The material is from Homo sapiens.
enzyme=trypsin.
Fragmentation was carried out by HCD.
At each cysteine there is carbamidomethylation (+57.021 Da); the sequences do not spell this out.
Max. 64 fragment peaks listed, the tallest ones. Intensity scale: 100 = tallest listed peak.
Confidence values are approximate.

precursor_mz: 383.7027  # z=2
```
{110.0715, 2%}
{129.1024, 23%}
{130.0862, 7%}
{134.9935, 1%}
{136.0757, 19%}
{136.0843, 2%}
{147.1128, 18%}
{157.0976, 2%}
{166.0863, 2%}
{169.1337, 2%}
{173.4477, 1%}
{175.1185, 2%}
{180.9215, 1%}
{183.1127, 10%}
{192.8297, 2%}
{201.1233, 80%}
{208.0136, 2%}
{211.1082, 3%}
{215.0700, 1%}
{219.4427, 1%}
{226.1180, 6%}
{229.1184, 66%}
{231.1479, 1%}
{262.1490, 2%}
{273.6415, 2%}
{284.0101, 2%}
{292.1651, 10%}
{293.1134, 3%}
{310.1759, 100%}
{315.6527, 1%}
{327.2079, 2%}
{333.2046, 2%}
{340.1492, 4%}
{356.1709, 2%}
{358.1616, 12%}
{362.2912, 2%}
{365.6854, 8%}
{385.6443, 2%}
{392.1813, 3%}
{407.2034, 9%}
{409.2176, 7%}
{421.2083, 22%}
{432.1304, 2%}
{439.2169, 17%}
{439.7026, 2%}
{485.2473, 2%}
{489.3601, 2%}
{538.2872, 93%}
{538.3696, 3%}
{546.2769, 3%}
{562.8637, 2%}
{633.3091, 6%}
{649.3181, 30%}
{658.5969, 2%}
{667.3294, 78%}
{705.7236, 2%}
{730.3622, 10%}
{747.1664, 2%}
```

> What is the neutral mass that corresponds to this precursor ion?
Evaluating 2 × (m/z − 1.00728) gives 765.391 Da.

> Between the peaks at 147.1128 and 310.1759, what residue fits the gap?
Subtraction gives 163.0631, which matches the residue mass of tyrosine (Y) (163.0633).

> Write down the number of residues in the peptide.
Number of residues: 6.

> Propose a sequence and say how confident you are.
VQ[Deamidated]VEYK
How sure: very high

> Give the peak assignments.
147.1128 = y1 | 310.1759 = y2 | 439.2169 = y3 | 538.2872 = y4 | 667.3294 = y5 | 229.1184 = b2 | 129.1024 = y1-H2O | 130.0862 = y1-NH3 | 292.1651 = y2-H2O | 421.2083 = y3-H2O | 649.3181 = y5-H2O | 211.1082 = b2-H2O | 201.1233 = a2 | 293.1134 = internal EY | 340.1492 = internal Q[Deamidated]VE-H2O | 358.1616 = internal Q[Deamidated]VE | 392.1813 = internal VEY | 136.0757 = immonium Y

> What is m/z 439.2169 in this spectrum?
m/z 439.2169 is y3: the last 3 residues (EYK), charge 1+.

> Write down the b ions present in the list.
b2.

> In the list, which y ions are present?
y1, y2, y3, y4 and y5.